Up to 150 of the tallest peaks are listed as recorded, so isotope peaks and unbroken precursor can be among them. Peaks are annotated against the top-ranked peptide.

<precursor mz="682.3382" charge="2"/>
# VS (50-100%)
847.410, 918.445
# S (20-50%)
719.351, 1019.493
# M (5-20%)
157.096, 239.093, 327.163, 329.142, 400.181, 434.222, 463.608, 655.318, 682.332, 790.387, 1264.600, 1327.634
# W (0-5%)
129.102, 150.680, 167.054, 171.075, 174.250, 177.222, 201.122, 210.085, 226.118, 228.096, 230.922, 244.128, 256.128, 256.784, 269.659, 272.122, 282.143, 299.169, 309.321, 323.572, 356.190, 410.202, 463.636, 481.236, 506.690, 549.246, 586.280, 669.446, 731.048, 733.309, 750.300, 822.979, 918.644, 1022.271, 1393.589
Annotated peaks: [(434.222, "y4+"), (549.246, "y5+"), (719.351, "y7+"), (790.387, "y8+"), (847.410, "y9+"), (918.445, "y10+"), (1019.493, "y11+"), (1264.600, "y14+"), (157.096, "b2+"), (244.128, "b3+"), (226.118, "b3-H2O+"), (327.163, "b4-H2O+"), (129.102, "a2+"), (682.332, "precursor++"), (299.169, "internal GAGI")]
Peptide: VGSTTAGAGIDSAEK
Est. probability: 99%
Other possibilities: none close
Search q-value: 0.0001
Observed mass: 1362.662 Da
Residues the ladder does not order: G9-I10, S12-K15

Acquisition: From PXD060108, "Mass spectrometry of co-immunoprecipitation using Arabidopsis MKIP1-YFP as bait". Taxon: Arabidopsis thaliana. Conditions of this sample: strain: Col-0; extract: anti-YFP co-immunoprecipitate. Proteins were digested with trypsin. What were the spectra measured on? Q Exactive. These are deconvoluted peaks, so an ion of higher charge, the precursor included, can appear at its 1+ m/z.